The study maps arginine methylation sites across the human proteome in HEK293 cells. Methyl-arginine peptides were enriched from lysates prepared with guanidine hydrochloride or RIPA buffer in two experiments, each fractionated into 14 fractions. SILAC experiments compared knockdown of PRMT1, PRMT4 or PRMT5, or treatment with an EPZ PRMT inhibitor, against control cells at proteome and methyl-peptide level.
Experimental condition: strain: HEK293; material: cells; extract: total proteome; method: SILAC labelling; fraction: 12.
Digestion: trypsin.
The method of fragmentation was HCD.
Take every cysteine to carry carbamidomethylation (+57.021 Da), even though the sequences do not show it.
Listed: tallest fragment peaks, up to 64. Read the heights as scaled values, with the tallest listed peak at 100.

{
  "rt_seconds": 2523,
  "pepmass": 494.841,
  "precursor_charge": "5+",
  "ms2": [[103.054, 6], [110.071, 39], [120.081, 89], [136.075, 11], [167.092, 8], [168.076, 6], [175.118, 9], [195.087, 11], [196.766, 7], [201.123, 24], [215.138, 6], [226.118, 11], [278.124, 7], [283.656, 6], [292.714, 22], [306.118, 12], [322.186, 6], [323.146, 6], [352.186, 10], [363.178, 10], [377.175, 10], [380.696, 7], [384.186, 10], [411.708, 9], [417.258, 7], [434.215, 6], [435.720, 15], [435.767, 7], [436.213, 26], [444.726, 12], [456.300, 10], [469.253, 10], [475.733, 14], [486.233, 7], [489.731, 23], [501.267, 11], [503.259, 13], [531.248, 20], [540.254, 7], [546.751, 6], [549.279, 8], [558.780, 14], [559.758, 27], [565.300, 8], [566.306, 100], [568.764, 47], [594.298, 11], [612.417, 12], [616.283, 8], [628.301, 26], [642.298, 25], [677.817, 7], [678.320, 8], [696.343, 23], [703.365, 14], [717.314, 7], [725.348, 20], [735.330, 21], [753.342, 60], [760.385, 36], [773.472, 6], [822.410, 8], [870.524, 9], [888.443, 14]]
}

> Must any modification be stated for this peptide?
Negative.

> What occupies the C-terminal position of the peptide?
Residue: arginine (R).

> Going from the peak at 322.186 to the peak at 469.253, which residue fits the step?
Observed difference: 147.067. Matching residue: phenylalanine (F). Residue mass: 147.068.

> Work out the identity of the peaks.
175.118 [y1], 322.186 [y2], 469.253 [y3], 566.306 [y4], 283.656 [y4 2+], 703.365 [y5], 352.186 [y5 2+], 760.385 [y6], 380.696 [y6 2+], 888.443 [y7], 444.726 [y7 2+], 501.267 [y8 2+], 558.780 [y9 2+], 594.298 [y10 2+], 696.343 [y12 2+], 616.283 [b5], 753.342 [b6], 377.175 [b6 2+], 489.731 [b8 2+], 540.254 [b9 2+], 568.764 [b10 2+], 642.298 [b11 2+], 677.817 [b12 2+], 735.330 [b13 2+], 549.279 [y4-NH3], 436.213 [y7-NH3 2+], 531.248 [b9-H2O 2+], 559.758 [b10-H2O 2+], 725.348 [a6], 167.092 [internal GH-CO], 195.087 [internal GH], 226.118 [internal PQ], 323.146 [internal QGH], 363.178 [internal HPQ], 384.186 [internal PQTG], 110.071 [imm H], 120.081 [imm F], 678.320 [b12 2+ isotope]

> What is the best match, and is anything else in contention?
ERLGCHPQTGFADIQGHPFFR (99%)

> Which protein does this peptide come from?
Protein kinase C iota type (PRKCI, P41743), residues 503 to 523.